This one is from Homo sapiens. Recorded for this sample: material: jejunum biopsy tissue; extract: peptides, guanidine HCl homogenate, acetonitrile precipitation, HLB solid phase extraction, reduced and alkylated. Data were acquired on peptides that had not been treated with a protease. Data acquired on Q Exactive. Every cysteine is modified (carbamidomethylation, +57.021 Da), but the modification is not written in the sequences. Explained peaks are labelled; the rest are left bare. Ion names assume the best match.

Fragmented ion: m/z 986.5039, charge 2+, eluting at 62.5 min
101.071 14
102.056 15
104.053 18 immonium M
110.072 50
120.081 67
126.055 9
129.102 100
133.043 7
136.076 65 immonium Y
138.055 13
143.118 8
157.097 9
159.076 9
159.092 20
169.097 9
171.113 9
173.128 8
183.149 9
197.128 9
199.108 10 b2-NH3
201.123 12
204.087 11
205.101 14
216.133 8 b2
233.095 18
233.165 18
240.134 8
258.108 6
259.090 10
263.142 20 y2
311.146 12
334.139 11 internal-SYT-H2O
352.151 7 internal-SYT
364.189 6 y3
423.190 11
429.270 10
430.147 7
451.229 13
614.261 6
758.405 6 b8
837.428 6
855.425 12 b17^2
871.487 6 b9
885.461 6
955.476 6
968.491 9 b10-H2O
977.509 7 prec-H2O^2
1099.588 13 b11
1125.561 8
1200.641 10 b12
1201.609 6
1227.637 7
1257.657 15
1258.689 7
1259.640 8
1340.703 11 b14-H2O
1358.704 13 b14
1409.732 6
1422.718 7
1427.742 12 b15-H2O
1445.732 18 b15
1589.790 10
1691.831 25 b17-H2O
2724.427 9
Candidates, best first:
1) SKLGISGDIDLTSASYTMI, probability 0.98
Monoisotopic mass: 1970.9871 Da; Share of listed intensity explained: 32%; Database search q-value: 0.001; Order taken from the database: S1-K2, L3-D8, D10-L11, S13-A14, M18-I19